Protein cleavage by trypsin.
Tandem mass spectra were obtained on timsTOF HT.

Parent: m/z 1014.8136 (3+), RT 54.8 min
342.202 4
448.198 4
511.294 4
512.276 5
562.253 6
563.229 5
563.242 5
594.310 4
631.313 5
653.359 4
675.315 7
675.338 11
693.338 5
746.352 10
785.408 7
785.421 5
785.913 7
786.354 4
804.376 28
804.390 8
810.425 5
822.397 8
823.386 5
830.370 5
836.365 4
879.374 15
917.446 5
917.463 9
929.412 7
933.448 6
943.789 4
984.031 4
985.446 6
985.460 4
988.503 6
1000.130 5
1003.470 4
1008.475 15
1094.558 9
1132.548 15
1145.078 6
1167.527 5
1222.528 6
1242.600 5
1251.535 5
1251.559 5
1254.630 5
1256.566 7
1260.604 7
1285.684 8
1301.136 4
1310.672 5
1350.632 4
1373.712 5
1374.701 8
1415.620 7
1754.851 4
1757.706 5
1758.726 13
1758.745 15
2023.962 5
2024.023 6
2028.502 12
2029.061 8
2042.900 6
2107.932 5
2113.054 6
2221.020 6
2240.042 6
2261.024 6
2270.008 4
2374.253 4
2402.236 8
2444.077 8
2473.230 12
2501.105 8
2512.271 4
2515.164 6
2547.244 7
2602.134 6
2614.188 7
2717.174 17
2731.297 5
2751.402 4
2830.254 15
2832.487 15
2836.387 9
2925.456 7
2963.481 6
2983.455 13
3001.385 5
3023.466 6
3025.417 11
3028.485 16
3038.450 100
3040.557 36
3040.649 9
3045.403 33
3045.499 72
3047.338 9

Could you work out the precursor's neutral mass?
That works out to 3041.419 Da: (m/z − 1.00728) × 3.

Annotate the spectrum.
y4 = 448.20, y5 +N[+0.9840] = 563.23, y8 +GAL = 804.38, y9 +L = 917.46, y10 +A = 988.50, y12 +GS = 1132.55, y13 +Q = 1260.60, y14 +I = 1373.71, y16²⁺ +PV = 785.41, y22 = 2221.02, y25 +TYE = 2614.19, b3 +DLL = 342.20, b6 +STY = 693.34, b7 +E = 822.40, b8 +Y = 985.45, y8-H2O = 786.35, y13-H2O = 1242.60, b5-H2O = 512.28, b6-H2O = 675.34, b20-H2O = 2107.93, y16²⁺+i = 785.91

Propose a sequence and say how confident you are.
DLLSTYEYDGDNSPVIQGSALGALN[+0.9840]GDEK [highly likely]

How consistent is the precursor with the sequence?
theoretical_mz=1014.8069; error=+6.6 ppm.